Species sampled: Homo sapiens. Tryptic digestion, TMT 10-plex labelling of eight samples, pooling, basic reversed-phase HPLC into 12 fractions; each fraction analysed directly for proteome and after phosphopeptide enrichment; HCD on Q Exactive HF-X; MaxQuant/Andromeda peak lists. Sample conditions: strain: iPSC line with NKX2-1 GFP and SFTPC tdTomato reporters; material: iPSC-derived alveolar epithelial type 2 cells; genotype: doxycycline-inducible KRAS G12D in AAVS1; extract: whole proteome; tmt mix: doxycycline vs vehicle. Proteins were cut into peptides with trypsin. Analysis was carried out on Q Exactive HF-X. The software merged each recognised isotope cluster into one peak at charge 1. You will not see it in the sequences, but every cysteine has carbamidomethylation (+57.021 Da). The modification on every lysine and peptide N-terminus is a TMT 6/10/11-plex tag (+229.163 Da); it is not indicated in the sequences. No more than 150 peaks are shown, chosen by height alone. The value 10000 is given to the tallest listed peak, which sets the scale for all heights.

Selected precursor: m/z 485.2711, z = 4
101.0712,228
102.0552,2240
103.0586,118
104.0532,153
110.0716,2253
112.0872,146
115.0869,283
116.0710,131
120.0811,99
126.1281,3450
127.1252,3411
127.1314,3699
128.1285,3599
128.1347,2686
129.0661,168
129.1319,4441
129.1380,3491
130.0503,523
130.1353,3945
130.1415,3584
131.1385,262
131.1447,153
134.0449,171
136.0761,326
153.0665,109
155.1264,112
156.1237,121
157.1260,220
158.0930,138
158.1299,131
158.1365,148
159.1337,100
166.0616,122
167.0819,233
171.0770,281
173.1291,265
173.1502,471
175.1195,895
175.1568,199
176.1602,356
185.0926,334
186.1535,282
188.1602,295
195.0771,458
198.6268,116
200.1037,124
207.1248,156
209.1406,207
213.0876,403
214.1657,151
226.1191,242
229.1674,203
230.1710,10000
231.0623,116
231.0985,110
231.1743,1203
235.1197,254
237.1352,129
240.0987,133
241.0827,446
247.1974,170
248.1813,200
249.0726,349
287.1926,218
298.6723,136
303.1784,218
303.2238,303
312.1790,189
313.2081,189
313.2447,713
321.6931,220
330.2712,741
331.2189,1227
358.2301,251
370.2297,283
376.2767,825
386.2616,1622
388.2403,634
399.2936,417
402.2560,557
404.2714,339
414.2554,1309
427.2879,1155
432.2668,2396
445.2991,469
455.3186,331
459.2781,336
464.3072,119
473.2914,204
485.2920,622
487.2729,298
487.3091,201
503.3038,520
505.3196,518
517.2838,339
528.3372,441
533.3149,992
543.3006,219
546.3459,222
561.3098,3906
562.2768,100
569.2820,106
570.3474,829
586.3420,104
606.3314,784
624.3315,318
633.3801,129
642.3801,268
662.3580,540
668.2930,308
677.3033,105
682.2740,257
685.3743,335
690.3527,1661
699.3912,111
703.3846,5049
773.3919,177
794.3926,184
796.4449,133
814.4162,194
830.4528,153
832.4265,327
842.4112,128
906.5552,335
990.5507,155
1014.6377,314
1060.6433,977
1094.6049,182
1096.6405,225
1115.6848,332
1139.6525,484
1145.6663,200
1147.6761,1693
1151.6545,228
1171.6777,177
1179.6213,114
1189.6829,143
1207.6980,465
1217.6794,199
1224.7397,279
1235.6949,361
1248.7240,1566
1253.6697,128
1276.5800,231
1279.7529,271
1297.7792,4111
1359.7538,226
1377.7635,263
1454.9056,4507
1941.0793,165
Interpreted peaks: 102.06 is E immonium, 103.06 is E immonium isotope, 126.13 is tag reporter, 127.13 is tag reporter, 127.13 is tag reporter, 128.13 is tag reporter, 128.13 is tag reporter, 129.13 is tag reporter, 129.14 is tag reporter, 130.14 is tag reporter, 130.14 is tag reporter, 131.14 is tag reporter, 131.14 is tag reporter, 134.04 is y1, 230.17 is cleaved tag, 231.06 is y2-H2O, 231.17 is cleaved tag isotope, 249.07 is y2, 303.22 is a1, 331.22 is b1, 404.27 is a2, 414.26 is b2-H2O, 432.27 is b2, 528.34 is internal TSK-H2O, 533.31 is a3, 543.30 is b3-H2O, 546.35 is internal TSK, 561.31 is b3, 570.35 is internal PKD, 606.33 is y3, 662.36 is a4, 685.37 is y4-H2O, 690.35 is b4, 703.38 is y4, 773.39 is b5-H2O, 1060.64 is y5, 1147.68 is y6, 1207.70 is a7, 1217.68 is b7-H2O, 1235.69 is b7, 1248.72 is y7, 1359.75 is y8-H2O, 1377.76 is y8
Proposed peptide: TTEETSKPKDD 99%
PTMs: only the fixed ones | Calculated monoisotopic mass: 1937.0562 Da | Explained intensity: 64% | Cleavages seen: 10 of 10 | Taxon: Homo sapiens | Residues the ladder does not order: none